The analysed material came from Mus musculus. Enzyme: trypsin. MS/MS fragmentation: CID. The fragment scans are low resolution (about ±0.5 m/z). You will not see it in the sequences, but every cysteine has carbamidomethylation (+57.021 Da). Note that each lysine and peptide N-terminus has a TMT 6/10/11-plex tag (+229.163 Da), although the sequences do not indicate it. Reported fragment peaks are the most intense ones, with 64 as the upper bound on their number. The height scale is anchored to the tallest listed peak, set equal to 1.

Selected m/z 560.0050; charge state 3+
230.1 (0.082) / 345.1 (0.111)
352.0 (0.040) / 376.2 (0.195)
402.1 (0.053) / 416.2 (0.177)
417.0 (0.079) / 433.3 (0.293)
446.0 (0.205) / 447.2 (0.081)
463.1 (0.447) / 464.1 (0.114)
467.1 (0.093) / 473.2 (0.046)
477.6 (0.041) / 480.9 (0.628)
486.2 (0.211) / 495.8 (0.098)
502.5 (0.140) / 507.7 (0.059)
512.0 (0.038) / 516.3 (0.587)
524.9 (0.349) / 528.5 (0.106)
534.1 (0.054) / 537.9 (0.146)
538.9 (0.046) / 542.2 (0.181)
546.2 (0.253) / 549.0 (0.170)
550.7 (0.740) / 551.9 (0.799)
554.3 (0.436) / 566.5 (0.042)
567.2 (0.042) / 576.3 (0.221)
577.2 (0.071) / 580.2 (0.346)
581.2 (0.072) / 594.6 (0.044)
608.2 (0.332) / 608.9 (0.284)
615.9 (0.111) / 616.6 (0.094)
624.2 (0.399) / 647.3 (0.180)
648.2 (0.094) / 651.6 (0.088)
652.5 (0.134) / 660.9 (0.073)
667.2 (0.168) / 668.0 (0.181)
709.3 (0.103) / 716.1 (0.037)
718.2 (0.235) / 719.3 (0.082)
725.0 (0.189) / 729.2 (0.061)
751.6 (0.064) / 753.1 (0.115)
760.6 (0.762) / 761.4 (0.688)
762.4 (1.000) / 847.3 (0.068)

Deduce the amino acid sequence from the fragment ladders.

In neutral form, the 3+ precursor at m/z 560.0050 has a mass of 1676.993 Da.

y series read C-terminus first; origin at water plus a proton (19.018):
y1 376.2: +357.2 = K(+229.16)
y2 463.1: +86.9 = S
y3 576.3: +113.2 = L/I
y4 647.3: +71.0 = A
y5 718.2: +70.9 = A
y6 847.3: +129.1 = E
From the last y ion up to MH+: 830.7 = unidentified residues

Sequence with mass gaps: [830.7 Da]EAALSK. L = Leu or Ile.

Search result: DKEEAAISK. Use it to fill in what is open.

830.7 = (+229.16)-DK(+229.16)E (calculated 830.490)
Its calculated mass is 1676.992 Da, and the precursor gives 1676.993.

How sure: 0.99
Peak assignments: b6^2+ (551.9) | b4^2+ (480.9) | b5^2+ (516.3) | y2 (463.1) | b7^2+ (608.2) | y5 (718.2) | y3 (576.3) | y1 (376.2) | y4 (647.3) | b3^2+ (416.2) | y8^2+ (667.2) | y2 isotope (464.1) | b1 (345.1) | y4 isotope (648.2) | y5 isotope (719.3) | y3 isotope (577.2) | y6 (847.3)